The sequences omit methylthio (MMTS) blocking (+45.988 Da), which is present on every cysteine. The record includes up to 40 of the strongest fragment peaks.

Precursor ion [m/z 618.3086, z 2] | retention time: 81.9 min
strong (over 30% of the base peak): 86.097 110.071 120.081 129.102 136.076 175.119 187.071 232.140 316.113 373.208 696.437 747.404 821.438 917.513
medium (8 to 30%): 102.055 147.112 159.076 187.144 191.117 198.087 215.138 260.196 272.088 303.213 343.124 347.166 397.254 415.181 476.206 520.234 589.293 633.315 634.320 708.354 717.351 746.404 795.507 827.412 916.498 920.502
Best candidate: DAEVISTFPEK - high, 99%
Modified residues: none
Elemental formula: C55H86N12O20
Calculated monoisotopic mass: 1234.6081 Da
Precursor mass error: -4.4 ppm
Explained intensity: 42%
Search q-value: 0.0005
Observed mass: 1234.603 Da
Residues whose order the peaks leave open: D1-A2, S6-F8, P9-E10
Fragment assignments: imm. L/I at 86.097, imm. F at 120.081, b3 at 316.113, y3 at 373.208, b2 at 187.071, y7 at 821.438, y1-H2O at 129.102, a2 at 159.076, y6 at 708.354, y8 at 920.502, imm. E at 102.055, y1 at 147.112, b4 at 415.181

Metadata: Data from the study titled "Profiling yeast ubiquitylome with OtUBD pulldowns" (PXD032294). The origin of the sample is Saccharomyces cerevisiae. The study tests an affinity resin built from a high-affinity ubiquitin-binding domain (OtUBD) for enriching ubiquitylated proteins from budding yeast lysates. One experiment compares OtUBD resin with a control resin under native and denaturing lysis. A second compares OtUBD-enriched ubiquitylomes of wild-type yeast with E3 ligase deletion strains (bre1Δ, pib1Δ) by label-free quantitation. The peptides result from digestion with trypsin. The instrument was Q Exactive.